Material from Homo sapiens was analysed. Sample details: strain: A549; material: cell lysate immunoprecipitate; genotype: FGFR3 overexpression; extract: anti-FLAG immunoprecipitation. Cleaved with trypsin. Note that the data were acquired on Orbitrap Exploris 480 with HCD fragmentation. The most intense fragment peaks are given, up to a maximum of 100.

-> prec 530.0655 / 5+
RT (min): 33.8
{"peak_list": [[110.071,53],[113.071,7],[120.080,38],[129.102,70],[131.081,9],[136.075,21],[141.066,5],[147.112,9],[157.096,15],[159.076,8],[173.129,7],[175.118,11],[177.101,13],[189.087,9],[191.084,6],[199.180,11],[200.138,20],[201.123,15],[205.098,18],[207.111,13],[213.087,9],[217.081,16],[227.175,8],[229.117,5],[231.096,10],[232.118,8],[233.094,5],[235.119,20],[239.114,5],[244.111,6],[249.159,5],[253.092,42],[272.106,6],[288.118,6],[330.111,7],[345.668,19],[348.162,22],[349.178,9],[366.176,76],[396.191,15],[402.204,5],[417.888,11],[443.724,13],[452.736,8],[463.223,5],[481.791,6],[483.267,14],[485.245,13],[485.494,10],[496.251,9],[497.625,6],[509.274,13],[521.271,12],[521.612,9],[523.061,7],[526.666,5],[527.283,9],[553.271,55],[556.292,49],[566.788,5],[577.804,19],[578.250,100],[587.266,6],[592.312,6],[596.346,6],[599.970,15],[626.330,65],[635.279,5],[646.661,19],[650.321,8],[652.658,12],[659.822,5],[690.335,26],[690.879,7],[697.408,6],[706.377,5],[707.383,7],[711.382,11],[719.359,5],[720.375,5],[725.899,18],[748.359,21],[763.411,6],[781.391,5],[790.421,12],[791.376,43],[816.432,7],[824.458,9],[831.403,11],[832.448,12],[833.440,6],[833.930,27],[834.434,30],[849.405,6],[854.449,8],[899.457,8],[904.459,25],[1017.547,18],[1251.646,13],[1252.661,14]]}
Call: HDIPDLGTMSEAKPHLITHGFSSR [0.99]
PTMs: none
Mass error: -4.1 ppm
Explained intensity: 73%
Source protein: U3 small nucleolar ribonucleoprotein protein IMP4 (IMP4, Q96G21)
Residues: 171-194
Protein's organism: Homo sapiens
Precursor neutral mass: 2645.291 Da
Order taken from the database: H1-D2, A12-K13
Interpreted peaks:
- immonium H, 110.071
- immonium F, 120.080
- int(GT-CO), 131.081
- int(GT-H2O), 141.066
- int(GT), 159.076
- y1, 175.118
- int(GF-CO), 177.101
- int(SE-CO), 189.087
- int(LI-CO), 199.180
- int(AK), 200.138
- int(DI-CO), 201.123
- int(GF), 205.098
- int(PD), 213.087
- int(SE), 217.081
- int(LI), 227.175
- int(DI), 229.117
- b4^2+, 232.118
- int(TM), 233.094
- int(PH), 235.119
- int(TH), 239.114
- b2, 253.092
- int(SEA), 288.118
- y6^2+, 345.668
- b3-H2O, 348.162
- y3, 349.178
- b3, 366.176
- y7^2+, 396.191
- y11^3+, 417.888
- y8-H2O^2+, 443.724
- y8^2+, 452.736
- b4, 463.223
- y4, 496.251
- y9^2+, 509.274
- precursor-NH3^5+, 526.666
- y14^3+, 527.283
- y5, 553.271
- y15^3+, 556.292
- y10^2+, 577.804
- b5, 578.250
- y16^3+, 599.970
- y11^2+, 626.330
- y18^3+, 652.658
- y6, 690.335
- y13^2+, 725.899
- b7, 748.359
- y14^2+, 790.421
- y7, 791.376
- b8-H2O, 831.403
- y15^2+, 833.930
- y15^2+ M+1, 834.434
- b8, 849.405
- y16^2+, 899.457
- y8, 904.459
- y9, 1017.547
- y11, 1251.646
- y11 M+1, 1252.661